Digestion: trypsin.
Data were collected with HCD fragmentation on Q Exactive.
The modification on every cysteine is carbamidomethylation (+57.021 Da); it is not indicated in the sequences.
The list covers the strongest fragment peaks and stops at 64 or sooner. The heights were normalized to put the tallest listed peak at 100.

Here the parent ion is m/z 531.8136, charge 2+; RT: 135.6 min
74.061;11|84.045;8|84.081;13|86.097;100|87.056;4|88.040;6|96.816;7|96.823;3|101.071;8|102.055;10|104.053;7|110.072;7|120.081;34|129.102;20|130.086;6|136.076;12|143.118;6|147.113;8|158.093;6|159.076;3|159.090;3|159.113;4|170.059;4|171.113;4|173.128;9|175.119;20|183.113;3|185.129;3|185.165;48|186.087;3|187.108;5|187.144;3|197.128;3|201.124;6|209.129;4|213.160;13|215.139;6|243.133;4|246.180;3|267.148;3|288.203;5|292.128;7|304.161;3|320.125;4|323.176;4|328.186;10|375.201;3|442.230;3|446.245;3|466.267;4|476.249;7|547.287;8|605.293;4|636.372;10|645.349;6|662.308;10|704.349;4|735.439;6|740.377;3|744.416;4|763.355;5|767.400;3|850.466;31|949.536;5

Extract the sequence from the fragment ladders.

Charge 2+ and m/z 531.8136 put the neutral mass of the precursor at 1061.613 Da.

y series, C-terminal end first, starting from the mass of water plus a proton (19.018):
y1 147.113: +128.095 = K
y2 246.180: +99.067 = V
y4 466.267: +220.087 = a mass that would fit G + Y
y6 636.372: +170.105 = a mass that would fit A + V, or G + L/I
y7 735.439: +99.067 = V
y8 850.466: +115.027 = D
y9 949.536: +99.070 = V
Spacing between the final y ion and MH+: 113.08 = L/I

Stepping through the b ions from the N-terminus, beginning from a proton (1.007):
b2 213.160: +212.153 = a mass that would fit L/I + V
b3 328.186: +115.026 = D

Sequence with mass gaps: LVDV[170.105 Da][220.087 Da]VK. Each L may be isoleucine.

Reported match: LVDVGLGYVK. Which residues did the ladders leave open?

The gap of 170.105 is GL, calculated 170.106.
The gap of 220.087 is GY, calculated 220.085.
Whole peptide: calculated 1061.612 Da, measured 1061.613.

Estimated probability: 99%
Fragment ions:
m/z 84.081: imm. K-NH3
m/z 86.097: imm. L/I
m/z 88.040: imm. D
m/z 129.102: y1-H2O
m/z 130.086: y1-NH3
m/z 136.076: imm. Y
m/z 143.118: int. GL-CO
m/z 147.113: y1
m/z 171.113: int. GL
m/z 185.165: a2
m/z 213.160: b2
m/z 246.180: y2
m/z 328.186: b3
m/z 466.267: y4
m/z 636.372: y6
m/z 735.439: y7
m/z 850.466: y8
m/z 949.536: y9